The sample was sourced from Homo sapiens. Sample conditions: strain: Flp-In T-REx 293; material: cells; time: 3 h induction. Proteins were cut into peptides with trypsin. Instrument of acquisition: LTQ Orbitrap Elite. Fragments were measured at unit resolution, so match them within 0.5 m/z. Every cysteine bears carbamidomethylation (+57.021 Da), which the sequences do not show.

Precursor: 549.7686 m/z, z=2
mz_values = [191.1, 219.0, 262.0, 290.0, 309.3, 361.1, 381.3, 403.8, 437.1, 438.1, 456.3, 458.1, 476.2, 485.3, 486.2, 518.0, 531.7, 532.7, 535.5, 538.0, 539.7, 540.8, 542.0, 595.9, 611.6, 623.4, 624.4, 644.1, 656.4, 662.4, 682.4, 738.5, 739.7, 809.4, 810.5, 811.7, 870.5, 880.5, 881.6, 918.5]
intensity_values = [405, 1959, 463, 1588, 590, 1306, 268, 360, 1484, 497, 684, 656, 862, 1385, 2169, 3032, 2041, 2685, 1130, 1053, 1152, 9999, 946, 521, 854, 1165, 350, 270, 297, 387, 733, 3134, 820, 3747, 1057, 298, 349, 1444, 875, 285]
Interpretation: M[Oxidation]AAADSVQQR[Label:13C(6)]
Match confidence: almost certain
PTMs: oxidation on M1 and a heavy SILAC label on R10
Matched intensity: 63%
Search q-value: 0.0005
Organism: Homo sapiens
Observed mass: 1097.523 Da
Residues the ladder does not order: M1-A2, S6-V7
Marked peaks: a2 = 191.1 | b2 = 219.0 | a3 = 262.0 | b3 = 290.0 | y2 = 309.3 | b4 = 361.1 | y3 = 437.1 | y3 M+1 = 438.1 | b5-H2O = 458.1 | b5 = 476.2 | precursor-H2O++ = 540.8 | y5 = 623.4 | y5 M+1 = 624.4 | b7-H2O = 644.1 | b7 = 662.4 | y6 = 738.5 | y6 M+1 = 739.7 | y7 = 809.4 | y7 M+1 = 810.5 | y8 = 880.5 | y8 M+1 = 881.6 | b9 = 918.5